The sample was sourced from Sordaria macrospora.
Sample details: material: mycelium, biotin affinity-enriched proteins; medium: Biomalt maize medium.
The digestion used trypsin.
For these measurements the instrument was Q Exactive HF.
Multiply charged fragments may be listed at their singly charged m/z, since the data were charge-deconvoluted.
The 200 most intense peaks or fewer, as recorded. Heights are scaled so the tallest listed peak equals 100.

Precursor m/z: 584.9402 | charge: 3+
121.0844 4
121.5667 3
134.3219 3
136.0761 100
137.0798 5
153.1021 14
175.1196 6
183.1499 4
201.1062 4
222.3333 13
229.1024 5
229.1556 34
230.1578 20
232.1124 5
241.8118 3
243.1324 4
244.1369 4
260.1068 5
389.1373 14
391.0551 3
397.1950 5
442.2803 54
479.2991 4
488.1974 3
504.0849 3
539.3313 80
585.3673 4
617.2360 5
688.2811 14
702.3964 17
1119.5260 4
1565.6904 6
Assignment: PMC[Carbamidomethyl]VEAFTDYPPLGR
ID confidence: 0.99
Other contenders: n/a
PTMs: carbamidomethylation on C3; Chemical formula: C78H117N19O23S2; Precursor error: -1.3 ppm; Bond coverage: 9 of 14; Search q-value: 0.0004; From protein: Elongation factor 1-alpha (TEF, Q09069); Position in protein: 408-422; Order not shown by the fragments: P1-M2, F7-D9, P12-G14
Fragment assignments: 136.0761 = imm(Y), 137.0798 = imm(Y) M+1, 175.1196 = y1, 201.1062 = a2, 229.1024 = b2, 232.1124 = int(C[Carbamidomethyl]V-28), 260.1068 = int(C[Carbamidomethyl]V), 389.1373 = b3, 442.2803 = y4, 488.1974 = b4, 539.3313 = y5, 617.2360 = b5, 688.2811 = b6, 702.3964 = y6